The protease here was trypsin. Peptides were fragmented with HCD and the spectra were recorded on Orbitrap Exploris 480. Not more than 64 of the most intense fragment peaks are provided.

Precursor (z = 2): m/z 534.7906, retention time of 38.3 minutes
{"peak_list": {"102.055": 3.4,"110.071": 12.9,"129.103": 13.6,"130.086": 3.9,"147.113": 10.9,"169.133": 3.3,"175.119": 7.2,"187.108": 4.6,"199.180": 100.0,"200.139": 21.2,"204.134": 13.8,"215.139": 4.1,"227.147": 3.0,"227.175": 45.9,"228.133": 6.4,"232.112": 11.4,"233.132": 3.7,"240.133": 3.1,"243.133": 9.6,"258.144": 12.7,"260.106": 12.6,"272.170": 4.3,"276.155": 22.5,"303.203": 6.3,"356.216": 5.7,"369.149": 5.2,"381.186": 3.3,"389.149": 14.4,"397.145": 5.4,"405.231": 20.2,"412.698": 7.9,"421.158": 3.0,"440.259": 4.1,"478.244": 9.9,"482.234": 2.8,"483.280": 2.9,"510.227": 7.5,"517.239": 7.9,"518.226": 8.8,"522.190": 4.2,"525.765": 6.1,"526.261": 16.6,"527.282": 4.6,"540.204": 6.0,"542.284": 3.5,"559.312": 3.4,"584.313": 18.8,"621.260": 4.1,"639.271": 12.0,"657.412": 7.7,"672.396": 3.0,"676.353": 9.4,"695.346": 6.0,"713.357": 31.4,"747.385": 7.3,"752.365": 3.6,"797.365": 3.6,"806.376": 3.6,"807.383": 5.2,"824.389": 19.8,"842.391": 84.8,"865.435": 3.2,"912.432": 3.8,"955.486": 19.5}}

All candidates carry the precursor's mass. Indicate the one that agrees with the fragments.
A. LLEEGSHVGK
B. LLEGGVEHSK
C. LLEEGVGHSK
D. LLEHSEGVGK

Choose A, LLEEGSHVGK. Counting the matched b and y ions gives 13 for A, 7 for B, 9 for C and 10 for D.

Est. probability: 0.99
Fragment ions: 199.180 = a2 | 842.391 = y8 | 227.175 = b2 | 713.357 = y7 | 824.389 = y8-H2O | 955.486 = y9 | 584.313 = y6 | 204.134 = y2 | 129.103 = y1-H2O | 110.071 = immonium H | 147.113 = y1 | 478.244 = y9++ | 243.133 = internal-LE | 412.698 = y8-H2O++ | 303.203 = y3 | 695.346 = y7-H2O | 356.216 = b3 | 187.108 = y2-NH3 | 215.139 = internal-LE-CO | 440.259 = y4 | 130.086 = y1-NH3 | 542.284 = b5 | 102.055 = immonium E | 381.186 = internal-GSHV | 865.435 = b8